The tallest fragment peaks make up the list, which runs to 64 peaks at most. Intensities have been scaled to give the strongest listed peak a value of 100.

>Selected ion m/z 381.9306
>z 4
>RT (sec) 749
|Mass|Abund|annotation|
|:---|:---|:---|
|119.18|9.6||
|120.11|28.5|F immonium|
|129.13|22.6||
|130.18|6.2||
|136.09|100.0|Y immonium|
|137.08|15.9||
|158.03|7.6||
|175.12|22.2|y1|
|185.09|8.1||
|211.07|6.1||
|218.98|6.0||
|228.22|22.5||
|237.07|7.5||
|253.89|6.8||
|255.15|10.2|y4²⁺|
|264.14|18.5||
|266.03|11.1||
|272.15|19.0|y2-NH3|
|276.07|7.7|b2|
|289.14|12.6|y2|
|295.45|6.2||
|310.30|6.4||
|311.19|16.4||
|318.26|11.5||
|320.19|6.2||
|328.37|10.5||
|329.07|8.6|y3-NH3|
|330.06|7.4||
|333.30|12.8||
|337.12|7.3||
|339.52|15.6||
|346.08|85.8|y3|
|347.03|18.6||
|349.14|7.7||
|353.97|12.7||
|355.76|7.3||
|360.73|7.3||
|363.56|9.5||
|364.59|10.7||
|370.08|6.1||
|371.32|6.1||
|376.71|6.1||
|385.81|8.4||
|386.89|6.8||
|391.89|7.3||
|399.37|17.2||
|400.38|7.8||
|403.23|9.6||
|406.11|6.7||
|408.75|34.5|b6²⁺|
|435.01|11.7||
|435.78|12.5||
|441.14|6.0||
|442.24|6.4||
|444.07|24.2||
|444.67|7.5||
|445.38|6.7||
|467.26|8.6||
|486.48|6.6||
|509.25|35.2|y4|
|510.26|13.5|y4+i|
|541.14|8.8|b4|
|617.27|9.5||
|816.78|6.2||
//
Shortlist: {"FKHQC[Carbamidomethyl]DVTYGNR": "99%"}
PTMs: carbamidomethylation on C5
Formula: C65H97N21O20S
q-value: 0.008
Residues whose order the peaks leave open: F1-K2, H3-Q4, C5-D6, V7-T8

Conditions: The origin of the sample is Methylorubrum extorquens PA1. Sample details: strain: PA1; material: bacterial cells. Protease: trypsin. The spectra come from Orbitrap Fusion, and fragmentation was by HCD. Fragment tolerance: 0.5 m/z.